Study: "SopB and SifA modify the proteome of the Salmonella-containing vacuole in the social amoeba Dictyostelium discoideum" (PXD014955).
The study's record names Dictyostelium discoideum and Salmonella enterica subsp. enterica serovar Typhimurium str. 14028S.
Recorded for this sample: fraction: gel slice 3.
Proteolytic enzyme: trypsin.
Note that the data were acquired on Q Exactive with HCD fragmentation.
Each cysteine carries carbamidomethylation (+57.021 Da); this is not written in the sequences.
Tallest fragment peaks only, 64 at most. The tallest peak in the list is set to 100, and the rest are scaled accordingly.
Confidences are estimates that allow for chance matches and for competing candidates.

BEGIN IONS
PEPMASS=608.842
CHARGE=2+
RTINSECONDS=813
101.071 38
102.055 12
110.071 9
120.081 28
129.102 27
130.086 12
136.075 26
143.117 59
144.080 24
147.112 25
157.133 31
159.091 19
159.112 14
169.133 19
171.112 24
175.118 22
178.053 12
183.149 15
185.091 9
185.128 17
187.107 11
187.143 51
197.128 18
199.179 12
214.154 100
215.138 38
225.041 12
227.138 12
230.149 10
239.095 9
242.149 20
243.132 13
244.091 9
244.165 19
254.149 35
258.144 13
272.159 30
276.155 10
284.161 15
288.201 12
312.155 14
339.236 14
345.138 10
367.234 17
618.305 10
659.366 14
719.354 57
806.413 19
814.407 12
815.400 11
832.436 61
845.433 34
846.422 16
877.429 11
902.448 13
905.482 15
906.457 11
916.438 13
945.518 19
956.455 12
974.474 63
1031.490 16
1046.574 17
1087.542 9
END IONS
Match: GLTLLTNEVEK, almost certain, 99%
Bond coverage: 7 of 10
Source protein: Formin-B (forB, Q54SP2)
Residues: 911-921
Taxon: Dictyostelium discoideum
Order not fixed by the main ion series: G1-L2, N7-V9
Peak identities: 147.112 y1, 276.155 y2, 618.305 y5, 719.354 y6, 832.436 y7, 945.518 y8, 1046.574 y9, 171.112 b2, 272.159 b3, 129.102 y1-18, 130.086 y1-17, 258.144 y2-18, 254.149 b3-18, 367.234 b4-18, 143.117 a2, 244.165 a3, 345.138 int(TNE), 102.055 E immonium